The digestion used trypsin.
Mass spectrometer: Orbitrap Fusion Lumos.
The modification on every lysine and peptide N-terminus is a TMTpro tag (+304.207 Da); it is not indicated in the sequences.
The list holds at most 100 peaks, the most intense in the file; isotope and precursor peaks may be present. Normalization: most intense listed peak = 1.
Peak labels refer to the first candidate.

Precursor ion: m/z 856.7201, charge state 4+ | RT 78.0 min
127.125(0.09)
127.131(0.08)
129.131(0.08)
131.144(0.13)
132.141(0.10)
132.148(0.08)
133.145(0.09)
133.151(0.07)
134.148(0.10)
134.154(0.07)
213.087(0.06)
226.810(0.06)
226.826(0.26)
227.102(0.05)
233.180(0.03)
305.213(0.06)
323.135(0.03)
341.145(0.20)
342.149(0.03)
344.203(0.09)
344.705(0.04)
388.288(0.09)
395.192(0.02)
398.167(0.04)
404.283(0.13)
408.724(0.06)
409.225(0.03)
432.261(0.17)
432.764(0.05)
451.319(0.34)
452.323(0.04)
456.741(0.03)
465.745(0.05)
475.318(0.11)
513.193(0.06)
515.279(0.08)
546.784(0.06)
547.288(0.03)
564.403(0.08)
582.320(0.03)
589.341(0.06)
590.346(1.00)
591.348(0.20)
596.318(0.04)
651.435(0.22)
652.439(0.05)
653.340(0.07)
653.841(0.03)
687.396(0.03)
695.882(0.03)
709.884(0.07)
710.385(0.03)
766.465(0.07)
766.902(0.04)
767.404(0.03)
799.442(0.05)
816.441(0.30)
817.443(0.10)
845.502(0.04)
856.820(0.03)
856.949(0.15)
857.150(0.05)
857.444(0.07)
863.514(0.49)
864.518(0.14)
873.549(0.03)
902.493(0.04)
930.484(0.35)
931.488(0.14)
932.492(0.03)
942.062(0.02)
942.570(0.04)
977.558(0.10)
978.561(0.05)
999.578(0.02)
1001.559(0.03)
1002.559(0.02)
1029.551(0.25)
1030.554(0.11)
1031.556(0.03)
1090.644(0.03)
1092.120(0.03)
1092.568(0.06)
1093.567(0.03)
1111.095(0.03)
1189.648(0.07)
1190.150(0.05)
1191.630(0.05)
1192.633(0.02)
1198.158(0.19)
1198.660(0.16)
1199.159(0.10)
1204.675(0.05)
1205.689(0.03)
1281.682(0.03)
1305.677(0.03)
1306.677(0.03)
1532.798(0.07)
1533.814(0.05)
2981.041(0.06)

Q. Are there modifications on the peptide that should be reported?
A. No, none to report.

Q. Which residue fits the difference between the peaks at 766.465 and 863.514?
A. Here the gap is 97.049, a match for proline (P) with its residue mass of 97.053.

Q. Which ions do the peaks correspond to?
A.
- y(1) +K, 451.32
- y(2) +L, 564.40
- y(3) +S, 651.44
- y(4) +D, 766.47
- y(5) +P, 863.51
- y(5)++, 432.26
- y(6) +N, 977.56
- y(7) +L, 1090.64
- y(8) +N, 1204.68
- y(11)++ +FKV, 942.06
- y(12)++ +D, 999.58
- y(14)++ +GQ, 1092.12
- y(16)++ +PD, 1198.16
- b(1) +V, 404.28
- b(2) +A, 475.32
- b(3) +D, 590.35
- b(4) +P, 687.40
- b(5) +E, 816.44
- b(6) +N, 930.48
- b(7) +V, 1029.55
- y(5)-H2O, 845.50
- y(16)-NH3++, 1189.65
- a(6), 902.49
- a(7), 1001.56
- int. DP, 213.09
- int. PE, 227.10
- int. PEN-H2O, 323.14
- int. PEN, 341.15
- int. PDGQ, 398.17
- int. PDGQD, 513.19
- tag ion, 305.21
- tag reporter, 127.13
- tag reporter, 127.13
- tag reporter, 129.13
- tag reporter, 131.14
- tag reporter, 132.14
- tag reporter, 132.15
- tag reporter, 133.15
- tag reporter, 133.15
- tag reporter, 134.15
- tag reporter, 134.15
- int. PEN iso1, 342.15
- y(5)++ iso1, 432.76
- y(1) iso1, 452.32
- b(3) iso1, 591.35
- y(3) iso1, 652.44
- b(5) iso1, 817.44
- y(5) iso1, 864.52
- b(6) iso1, 931.49
- b(6) iso2, 932.49
- y(11)++ iso1, 942.57
- y(6) iso1, 978.56
- a(7) iso1, 1002.56
- b(7) iso1, 1030.55
- b(7) iso2, 1031.56
- y(16)-NH3++ iso1, 1190.15
- y(16)++ iso1, 1198.66
- y(16)++ iso2, 1199.16
- y(8) iso1, 1205.69

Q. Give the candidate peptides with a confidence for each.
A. VADPENVPDGQDFKVNLNPDSLK - secure, 99%

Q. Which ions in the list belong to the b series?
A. b1, b2, b3, b4, b5, b6 and b7.

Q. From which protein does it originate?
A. Glutamine--tRNA ligase (glnS, Q6MN89), residues 490 to 512.